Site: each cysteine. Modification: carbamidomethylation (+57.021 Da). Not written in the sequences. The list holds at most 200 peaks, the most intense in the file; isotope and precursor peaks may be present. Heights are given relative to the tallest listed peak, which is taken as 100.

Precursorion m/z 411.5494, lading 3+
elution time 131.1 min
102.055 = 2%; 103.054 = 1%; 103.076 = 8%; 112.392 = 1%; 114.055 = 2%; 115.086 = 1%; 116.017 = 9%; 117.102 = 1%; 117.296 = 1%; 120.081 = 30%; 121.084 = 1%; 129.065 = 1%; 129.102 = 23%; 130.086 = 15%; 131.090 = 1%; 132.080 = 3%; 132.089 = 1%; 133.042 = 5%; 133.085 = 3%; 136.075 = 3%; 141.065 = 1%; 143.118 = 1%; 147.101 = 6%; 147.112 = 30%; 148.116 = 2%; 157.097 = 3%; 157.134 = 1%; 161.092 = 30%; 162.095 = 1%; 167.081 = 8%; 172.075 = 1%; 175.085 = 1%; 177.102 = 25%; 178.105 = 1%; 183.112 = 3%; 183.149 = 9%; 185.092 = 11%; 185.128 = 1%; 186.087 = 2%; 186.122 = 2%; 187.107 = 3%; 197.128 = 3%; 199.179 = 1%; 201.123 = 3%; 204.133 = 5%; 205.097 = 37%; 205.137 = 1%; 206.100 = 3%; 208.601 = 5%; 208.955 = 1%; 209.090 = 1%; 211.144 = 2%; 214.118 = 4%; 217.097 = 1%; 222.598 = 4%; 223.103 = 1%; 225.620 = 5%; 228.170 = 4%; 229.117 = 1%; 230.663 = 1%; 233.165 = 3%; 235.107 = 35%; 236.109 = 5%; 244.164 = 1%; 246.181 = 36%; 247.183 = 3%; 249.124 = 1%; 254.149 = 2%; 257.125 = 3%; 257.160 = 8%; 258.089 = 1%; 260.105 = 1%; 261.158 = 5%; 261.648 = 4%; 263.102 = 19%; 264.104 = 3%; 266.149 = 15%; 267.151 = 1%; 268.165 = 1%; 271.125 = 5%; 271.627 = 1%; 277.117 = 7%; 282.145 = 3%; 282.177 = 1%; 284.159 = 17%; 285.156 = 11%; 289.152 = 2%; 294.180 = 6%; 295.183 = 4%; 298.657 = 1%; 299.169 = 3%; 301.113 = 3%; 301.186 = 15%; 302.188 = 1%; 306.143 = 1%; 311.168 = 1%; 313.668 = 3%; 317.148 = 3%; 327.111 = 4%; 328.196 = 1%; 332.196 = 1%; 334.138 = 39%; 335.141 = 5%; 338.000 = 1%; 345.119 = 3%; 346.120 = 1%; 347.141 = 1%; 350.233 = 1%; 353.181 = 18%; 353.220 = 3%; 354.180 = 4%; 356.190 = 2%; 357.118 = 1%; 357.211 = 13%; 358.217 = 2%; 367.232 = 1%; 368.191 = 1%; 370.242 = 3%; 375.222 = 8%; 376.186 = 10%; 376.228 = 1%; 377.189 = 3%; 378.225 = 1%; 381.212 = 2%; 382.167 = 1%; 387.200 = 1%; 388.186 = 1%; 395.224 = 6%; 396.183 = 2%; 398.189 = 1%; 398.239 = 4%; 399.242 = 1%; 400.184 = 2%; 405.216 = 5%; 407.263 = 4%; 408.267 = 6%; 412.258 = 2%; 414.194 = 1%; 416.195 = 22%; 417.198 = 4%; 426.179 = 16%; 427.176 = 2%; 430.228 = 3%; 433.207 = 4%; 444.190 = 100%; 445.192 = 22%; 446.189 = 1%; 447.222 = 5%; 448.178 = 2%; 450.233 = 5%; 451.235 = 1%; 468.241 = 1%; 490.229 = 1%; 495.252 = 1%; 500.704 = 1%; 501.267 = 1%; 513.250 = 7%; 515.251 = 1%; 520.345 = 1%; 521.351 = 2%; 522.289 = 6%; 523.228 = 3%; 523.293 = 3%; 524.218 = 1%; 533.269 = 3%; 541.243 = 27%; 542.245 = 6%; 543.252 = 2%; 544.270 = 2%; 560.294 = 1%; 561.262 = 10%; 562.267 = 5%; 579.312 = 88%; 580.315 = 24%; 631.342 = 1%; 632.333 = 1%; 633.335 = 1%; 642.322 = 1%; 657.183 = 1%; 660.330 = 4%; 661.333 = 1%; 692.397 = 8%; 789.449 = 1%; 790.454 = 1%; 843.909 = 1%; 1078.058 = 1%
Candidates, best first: {"PSVCPLGFEVK": "99%"}
Modifications: only the fixed ones
Monoisotopic mass: 1231.6271 Da
Precursor error: -0.6 ppm
Protein: Mucin-2 (MUC2, Q02817)
Residues: 5006-5016
Stretches of unproven order: P1-S2
Explained peaks: imm(E) at 102.055, imm(F) at 120.081, imm(F) isotope at 121.084, y1-H2O at 129.102, y1-NH3 at 130.086, y1-NH3 isotope at 131.090, imm(C(cam)) at 133.042, y1 at 147.112, y1 isotope at 148.116, a2 at 157.097, b2-H2O at 167.081, int(GF-CO) at 177.102, int(GF-CO) isotope at 178.105, int(PL-CO) at 183.149, b2 at 185.092, int(SV) at 187.107, int(EV-CO) at 201.123, int(GF) at 205.097, int(GF) isotope at 206.100, int(PL) at 211.144, y2-H2O at 228.170, int(EV) at 229.117, y2 at 246.181, y2 isotope at 247.183, int(FE-CO) at 249.124, int(CP) at 258.089, int(VC) at 260.105, y4++ at 261.648, b3-H2O at 266.149, b3-H2O isotope at 267.151, int(PLG) at 268.165, int(FE) at 277.117, b3 at 284.159, int(GFE) at 334.138, int(GFE) isotope at 335.141, y3-H2O at 357.211, y3-H2O isotope at 358.217, y3 at 375.222, int(FEV) at 376.186, y3 isotope at 376.228, int(FEV) isotope at 377.189, y7++ at 395.224, a4 at 416.195, a4 isotope at 417.198, b4-H2O at 426.179, int(GFEV) at 433.207, b4 at 444.190, b4 isotope at 445.192, int(LGFE) at 447.222, a5 at 513.250, y4 at 522.289, b5-H2O at 523.228, y4 isotope at 523.293, b5 at 541.243, b5 isotope at 542.245, b5 2nd isotope at 543.252, y5 at 579.312, y5 isotope at 580.315, y6 at 692.397, y7 at 789.449, y7 isotope at 790.454

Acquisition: Taxon: Homo sapiens. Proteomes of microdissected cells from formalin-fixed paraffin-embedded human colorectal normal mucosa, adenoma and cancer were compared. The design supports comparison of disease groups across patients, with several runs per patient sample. Recorded for this sample: material: colorectal tissue, microdissected cells (FFPE); clinical group: normal mucosa. enzyme=trypsin. Fragmentation = HCD.